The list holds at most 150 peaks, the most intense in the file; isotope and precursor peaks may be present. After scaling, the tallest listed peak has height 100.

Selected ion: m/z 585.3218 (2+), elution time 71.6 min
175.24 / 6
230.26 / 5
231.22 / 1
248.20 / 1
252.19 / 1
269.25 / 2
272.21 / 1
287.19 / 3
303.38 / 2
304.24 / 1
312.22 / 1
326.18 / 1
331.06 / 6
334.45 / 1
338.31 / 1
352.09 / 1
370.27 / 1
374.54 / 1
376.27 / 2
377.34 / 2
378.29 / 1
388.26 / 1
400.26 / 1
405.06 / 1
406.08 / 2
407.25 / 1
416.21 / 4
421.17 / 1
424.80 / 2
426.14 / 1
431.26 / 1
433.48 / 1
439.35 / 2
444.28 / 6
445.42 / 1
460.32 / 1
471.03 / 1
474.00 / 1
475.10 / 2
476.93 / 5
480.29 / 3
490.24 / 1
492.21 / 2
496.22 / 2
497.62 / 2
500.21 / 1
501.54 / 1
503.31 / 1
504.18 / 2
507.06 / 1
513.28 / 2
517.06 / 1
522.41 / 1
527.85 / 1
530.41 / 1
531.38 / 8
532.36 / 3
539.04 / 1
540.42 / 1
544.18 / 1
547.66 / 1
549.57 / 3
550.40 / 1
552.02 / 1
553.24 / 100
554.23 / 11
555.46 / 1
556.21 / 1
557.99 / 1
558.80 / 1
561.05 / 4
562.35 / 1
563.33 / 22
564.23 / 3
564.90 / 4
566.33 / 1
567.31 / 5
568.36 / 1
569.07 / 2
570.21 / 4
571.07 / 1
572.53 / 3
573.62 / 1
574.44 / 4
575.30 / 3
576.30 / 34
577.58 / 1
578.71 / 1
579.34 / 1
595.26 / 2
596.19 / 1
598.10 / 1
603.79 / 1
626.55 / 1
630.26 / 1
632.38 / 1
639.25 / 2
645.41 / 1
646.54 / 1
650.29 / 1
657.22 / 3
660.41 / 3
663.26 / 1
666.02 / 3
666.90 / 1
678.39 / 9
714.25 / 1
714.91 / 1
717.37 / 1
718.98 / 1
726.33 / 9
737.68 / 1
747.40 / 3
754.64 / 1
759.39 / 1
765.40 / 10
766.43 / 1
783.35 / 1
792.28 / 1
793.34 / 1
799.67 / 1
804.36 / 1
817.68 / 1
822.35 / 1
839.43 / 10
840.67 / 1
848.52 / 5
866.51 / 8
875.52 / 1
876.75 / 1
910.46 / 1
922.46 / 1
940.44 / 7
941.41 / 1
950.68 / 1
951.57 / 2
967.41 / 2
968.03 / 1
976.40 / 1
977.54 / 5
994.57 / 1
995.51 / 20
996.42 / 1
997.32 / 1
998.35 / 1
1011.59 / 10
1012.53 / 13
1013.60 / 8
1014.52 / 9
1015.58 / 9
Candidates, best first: {"[TMT6plex]-TISFSTER": 0.99}
Calculated monoisotopic mass: 1168.6291 Da | Precursor mass error: -0.0 ppm | Explained intensity: 31% | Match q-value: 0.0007 | Protein: Fibronectin type-III domain-containing protein (PAPYR_1980, A0ABQ8UQI7) | Order not shown by the fragments: none
Annotation:
| m/z | ion |
|---|---|
| 175.24 | y1 |
| 287.19 | y2-NH3 |
| 331.06 | b1 |
| 416.21 | a2 |
| 444.28 | b2 |
| 445.42 | b2 isotope |
| 492.21 | y4 |
| 531.38 | b3 |
| 532.36 | b3 isotope |
| 576.30 | p-H2O++ |
| 660.41 | b4-H2O |
| 678.39 | b4 |
| 726.33 | y6 |
| 747.40 | b5-H2O |
| 765.40 | b5 |
| 766.43 | b5 isotope |
| 839.43 | y7 |
| 848.52 | b6-H2O |
| 866.51 | b6 |
| 977.54 | b7-H2O |
| 995.51 | b7 |
| 996.42 | b7 isotope |

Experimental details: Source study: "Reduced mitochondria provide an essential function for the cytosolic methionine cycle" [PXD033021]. Species: Paratrimastix pyriformis. The digestion used trypsin. Spectra were recorded on Orbitrap Fusion using CID fragmentation. The fragment scans are low resolution (about ±0.5 m/z).